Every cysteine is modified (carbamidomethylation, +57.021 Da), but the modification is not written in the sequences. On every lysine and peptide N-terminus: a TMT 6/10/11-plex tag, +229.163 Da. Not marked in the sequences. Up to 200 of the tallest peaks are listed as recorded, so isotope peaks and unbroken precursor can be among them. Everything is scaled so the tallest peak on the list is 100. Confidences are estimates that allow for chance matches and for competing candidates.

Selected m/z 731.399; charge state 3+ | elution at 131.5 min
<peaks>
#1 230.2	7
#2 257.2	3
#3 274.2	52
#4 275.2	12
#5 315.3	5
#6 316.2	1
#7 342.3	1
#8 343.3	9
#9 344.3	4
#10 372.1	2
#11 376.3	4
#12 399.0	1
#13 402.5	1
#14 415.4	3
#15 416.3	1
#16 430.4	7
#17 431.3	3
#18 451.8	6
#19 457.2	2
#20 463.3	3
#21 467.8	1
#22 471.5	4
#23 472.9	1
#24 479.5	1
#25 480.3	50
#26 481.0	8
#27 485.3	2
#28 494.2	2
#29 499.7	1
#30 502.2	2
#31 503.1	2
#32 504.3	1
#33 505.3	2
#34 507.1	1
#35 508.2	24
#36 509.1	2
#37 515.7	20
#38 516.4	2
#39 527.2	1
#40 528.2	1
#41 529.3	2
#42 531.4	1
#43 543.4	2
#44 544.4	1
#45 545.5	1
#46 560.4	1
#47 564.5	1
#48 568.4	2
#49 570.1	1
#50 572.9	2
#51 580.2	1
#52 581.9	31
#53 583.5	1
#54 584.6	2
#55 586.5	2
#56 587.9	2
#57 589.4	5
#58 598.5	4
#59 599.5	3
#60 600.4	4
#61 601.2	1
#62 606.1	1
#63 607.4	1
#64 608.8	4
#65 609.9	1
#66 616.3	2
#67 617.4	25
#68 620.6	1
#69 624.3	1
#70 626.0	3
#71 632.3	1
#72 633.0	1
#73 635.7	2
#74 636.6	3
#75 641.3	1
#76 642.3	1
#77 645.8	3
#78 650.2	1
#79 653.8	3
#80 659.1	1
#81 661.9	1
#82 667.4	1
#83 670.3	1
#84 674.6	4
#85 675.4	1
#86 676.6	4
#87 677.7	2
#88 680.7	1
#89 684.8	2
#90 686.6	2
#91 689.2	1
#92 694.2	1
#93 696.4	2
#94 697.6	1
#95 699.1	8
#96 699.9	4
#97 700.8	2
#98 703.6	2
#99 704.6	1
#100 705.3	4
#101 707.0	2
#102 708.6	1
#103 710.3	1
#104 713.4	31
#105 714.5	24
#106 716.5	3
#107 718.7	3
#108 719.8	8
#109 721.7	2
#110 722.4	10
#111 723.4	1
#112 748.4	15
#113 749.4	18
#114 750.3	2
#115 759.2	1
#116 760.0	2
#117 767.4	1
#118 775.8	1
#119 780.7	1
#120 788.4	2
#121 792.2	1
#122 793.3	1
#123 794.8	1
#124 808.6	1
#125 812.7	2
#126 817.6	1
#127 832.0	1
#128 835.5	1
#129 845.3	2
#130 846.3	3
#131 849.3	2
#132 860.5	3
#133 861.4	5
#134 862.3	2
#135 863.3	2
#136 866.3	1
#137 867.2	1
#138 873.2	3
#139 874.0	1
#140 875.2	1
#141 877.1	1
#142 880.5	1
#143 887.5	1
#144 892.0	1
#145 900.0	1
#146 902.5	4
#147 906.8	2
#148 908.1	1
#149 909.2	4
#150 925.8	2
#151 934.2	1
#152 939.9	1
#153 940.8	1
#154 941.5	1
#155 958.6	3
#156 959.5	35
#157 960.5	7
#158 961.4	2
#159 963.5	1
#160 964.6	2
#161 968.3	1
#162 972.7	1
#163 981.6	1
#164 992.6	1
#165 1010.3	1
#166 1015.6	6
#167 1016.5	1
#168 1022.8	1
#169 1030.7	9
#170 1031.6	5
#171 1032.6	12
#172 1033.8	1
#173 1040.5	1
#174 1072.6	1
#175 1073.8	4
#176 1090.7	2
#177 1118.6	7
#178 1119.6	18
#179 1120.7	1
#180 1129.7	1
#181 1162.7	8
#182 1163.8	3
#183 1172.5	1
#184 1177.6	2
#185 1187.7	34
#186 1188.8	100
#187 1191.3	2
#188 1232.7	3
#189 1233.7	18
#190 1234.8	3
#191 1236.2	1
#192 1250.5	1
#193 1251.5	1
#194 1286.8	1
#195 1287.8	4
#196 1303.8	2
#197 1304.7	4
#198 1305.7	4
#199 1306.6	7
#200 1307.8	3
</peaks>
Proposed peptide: SLLMNNLFAPNDQQ(deam)K
Certainty: 0.95
Other candidates: SLLMNNLFAPNDQ(deam)QK [0.05]
Same sequence; the site is what is uncertain.
Chemical formula: C91[13C]8H160N22[15N]2O29S; Calculated monoisotopic mass: 2191.1713 Da; Bonds covered: 10 of 14; Protein match: Narbonolide/10-deoxymethynolide synthase PikA1 (PAPYR_8948, A0ABQ8U9J5); Species: Paratrimastix pyriformis; Neutral mass: 2191.175 Da; Residues the ladder does not order: S1-L2, P10-N11, D12-Q14
What each peak is for the first candidate: y6^2 (480.3) | y6 (959.5) | b8^2 (581.9) | b9^2 (617.4) | b7^2 (508.2) | y7^2 (515.7) | b9 (1233.7) | y4 (748.4) | y7 (1030.7) | b8 (1162.7) | y6+i (960.5) | b2 (430.4) | b7 (1015.6) | y7+i (1031.6) | y8^2 (589.4) | b6 (902.5) | b4 (674.6) | y1 (376.3) | b9+i (1234.8) | b2+i (431.3) | b8+i (1163.8) | b5 (788.4) | b3 (543.4) | b7+i (1016.5) | b4+i (675.4)

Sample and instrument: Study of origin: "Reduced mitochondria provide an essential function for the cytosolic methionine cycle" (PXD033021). Biological source: Paratrimastix pyriformis. Recorded for this sample: material: cells; tmt channels: differential centrifugation subcellular fractions (LOPIT). Proteins were digested with trypsin. How were the spectra acquired? On Orbitrap Fusion, using CID. Fragment m/z values are accurate only to about 0.5.